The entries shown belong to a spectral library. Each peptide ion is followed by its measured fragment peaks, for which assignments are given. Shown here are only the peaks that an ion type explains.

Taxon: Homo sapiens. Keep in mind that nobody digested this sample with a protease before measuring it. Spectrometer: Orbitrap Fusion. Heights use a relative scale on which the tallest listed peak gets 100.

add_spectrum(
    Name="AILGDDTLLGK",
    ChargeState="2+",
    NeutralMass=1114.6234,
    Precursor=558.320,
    x=np.array([129.102, 130.086, 147.113, 157.134, 171.113, 185.129, 189.087, 199.181, 204.134, 215.139, 217.082, 227.176, 286.140, 312.156, 317.219, 328.224, 330.167, 332.109, 389.130, 399.226, 401.166, 430.304, 443.252, 445.194, 531.351, 646.378, 761.406, 800.413, 818.426, 913.500, 914.484, 931.511]),
    i=np.array([13, 4, 5, 94, 4, 41, 2, 4, 18, 5, 3, 3, 4, 7, 27, 2, 6, 5, 10, 2, 8, 11, 2, 2, 15, 14, 16, 4, 100, 4, 6, 78]),
    annotation=["y1-H2O", "y1-NH3", "y1", "a2", "internal-LG", "b2", "internal-DT-CO", "internal-IL-CO", "y2", "internal-TL", "internal-DT", "internal-IL", "internal-LGD", "internal-DTL-H2O", "y3", "internal-TLL", "internal-DTL", "internal-DDT", "internal-GDDT", "internal-ILGD", "internal-LGDD", "y4", "internal-DTLL", "internal-DDTL", "y5", "y6", "y7", "y8-H2O", "y8", "y9-H2O", "y9-NH3", "y9"]
)
Probability correct: 0.99